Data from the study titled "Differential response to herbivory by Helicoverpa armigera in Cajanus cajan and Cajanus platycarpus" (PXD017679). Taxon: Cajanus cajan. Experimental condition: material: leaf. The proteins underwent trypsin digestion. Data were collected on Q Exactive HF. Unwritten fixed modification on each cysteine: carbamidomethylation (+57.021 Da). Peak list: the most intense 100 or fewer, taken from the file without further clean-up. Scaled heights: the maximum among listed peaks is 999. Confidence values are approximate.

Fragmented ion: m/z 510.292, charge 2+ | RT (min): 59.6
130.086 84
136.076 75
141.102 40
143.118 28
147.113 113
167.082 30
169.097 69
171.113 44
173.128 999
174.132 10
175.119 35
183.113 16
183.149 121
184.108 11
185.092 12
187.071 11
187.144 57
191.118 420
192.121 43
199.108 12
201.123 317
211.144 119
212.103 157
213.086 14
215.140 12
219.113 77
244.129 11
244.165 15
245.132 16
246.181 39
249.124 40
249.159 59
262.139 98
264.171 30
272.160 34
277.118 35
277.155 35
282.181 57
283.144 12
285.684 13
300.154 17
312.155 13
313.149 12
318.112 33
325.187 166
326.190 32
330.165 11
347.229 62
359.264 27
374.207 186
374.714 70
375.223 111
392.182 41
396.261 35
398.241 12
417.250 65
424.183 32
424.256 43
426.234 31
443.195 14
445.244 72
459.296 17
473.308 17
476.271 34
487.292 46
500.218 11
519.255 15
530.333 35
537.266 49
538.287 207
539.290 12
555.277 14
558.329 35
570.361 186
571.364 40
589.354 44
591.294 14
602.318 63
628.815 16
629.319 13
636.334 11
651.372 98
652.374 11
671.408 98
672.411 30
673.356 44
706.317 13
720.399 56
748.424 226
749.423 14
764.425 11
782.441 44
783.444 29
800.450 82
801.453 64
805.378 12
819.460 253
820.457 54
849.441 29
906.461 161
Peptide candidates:
- TVAPLYLDK, probability 99%
Mods: none
Molecular formula: C48H78N10O14
Calculated mass: 1018.5699 Da
Matched intensity: 57%
Bonds covered: 7 of 8
Organism: Cajanus cajan
Measured neutral mass: 1018.569 Da
Order not shown by the fragments: T1-V2
Annotation: 147.11 [y_1], 262.14 [y_2], 375.22 [y_3], 538.29 [y_4], 651.37 [y_5], 748.42 [y_6], 374.71 [y_6²⁺], 819.46 [y_7], 201.12 [b_2], 272.16 [b_3], 130.09 [y_1-NH3], 244.13 [y_2-H2O], 183.11 [b_2-H2O], 173.13 [a_2], 244.17 [a_3], 141.10 [internal AP-CO], 143.12 [internal VA-CO], 169.10 [internal AP], 171.11 [internal VA], 183.15 [internal PL-CO], 211.14 [internal PL], 249.16 [internal LY-CO], 277.16 [internal LY], 282.18 [internal APL], 374.21 [internal PLY], 392.18 [internal YLD], 445.24 [internal APLY], 487.29 [internal PLYL], 602.32 [internal PLYLD], 136.08 [immonium Y], 174.13 [a_2 isotope], 539.29 [y_4 isotope], 652.37 [y_5 isotope], 749.42 [y_6 isotope], 820.46 [y_7 isotope]